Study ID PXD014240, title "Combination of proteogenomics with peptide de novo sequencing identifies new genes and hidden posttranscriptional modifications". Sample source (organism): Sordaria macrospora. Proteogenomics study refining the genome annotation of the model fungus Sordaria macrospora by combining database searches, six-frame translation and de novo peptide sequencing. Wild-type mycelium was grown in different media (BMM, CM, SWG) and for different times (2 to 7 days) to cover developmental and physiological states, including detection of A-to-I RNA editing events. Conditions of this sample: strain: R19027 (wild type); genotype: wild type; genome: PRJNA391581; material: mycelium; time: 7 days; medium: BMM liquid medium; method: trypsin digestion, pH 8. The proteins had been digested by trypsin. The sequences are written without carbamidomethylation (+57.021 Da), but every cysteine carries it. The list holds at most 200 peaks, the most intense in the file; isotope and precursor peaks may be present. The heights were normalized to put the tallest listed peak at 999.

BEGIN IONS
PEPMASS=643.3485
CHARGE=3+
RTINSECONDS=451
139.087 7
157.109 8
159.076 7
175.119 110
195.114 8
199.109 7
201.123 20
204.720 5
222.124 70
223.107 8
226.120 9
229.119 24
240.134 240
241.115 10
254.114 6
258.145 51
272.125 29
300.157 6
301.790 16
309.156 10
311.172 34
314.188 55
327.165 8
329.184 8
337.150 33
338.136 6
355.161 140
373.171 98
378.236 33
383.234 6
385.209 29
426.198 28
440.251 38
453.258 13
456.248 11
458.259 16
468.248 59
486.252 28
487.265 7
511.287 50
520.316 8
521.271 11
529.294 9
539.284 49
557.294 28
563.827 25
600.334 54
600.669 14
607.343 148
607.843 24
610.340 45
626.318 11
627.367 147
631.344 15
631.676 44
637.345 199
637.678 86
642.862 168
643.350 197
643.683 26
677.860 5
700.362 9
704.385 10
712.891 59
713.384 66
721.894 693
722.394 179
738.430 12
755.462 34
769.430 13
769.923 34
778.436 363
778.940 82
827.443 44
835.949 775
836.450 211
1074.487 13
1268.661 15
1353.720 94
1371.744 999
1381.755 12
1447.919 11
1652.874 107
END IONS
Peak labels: 175.119 y1 | 627.367 y6 | 314.188 y6++ | 755.462 y7 | 378.236 y7++ | 563.827 y11++ | 607.343 y12++ | 1371.744 y14 | 721.894 y15++ | 778.436 y16++ | 835.949 y17++ | 600.334 y18+++ | 258.145 b2 | 373.171 b3 | 486.252 b4 | 557.294 b5 | 157.109 y1-H2O | 610.340 y6-NH3 | 738.430 y7-NH3 | 1353.720 y14-H2O | 677.860 y14-NH3++ | 712.891 y15-H2O++ | 713.384 y15-NH3++ | 769.430 y16-H2O++ | 769.923 y16-NH3++ | 1652.874 y17-H2O | 827.443 y17-NH3++ | 240.134 b2-H2O | 241.115 b2-NH3 | 355.161 b3-H2O | 468.248 b4-H2O | 539.284 b5-H2O | 626.318 b6-H2O | 458.259 a4 | 529.294 a5 | 637.345 parent-H2O+++ | 643.350 parent+++ | 159.076 internal-AS | 201.123 internal-DL-CO | 229.119 internal-DL | 300.157 internal-DLA | 453.258 internal-PAAGR | 600.669 y18+++ 13C | 607.843 y12++ 13C | 637.678 parent-H2O+++ 13C | 643.683 parent+++ 13C | 722.394 y15++ 13C | 778.940 y16++ 13C | 836.450 y17++ 13C
Rank 1: EKDLASASSNAVKPAAGRR - 0.99
PTMs: none
Calculated mass: 1927.0235 Da
Bonds covered: 10 of 18
Protein's organism: Sordaria macrospora
Neutral mass: 1927.024 Da
Order taken from the database: S6-A7, S9-V12, P14-R18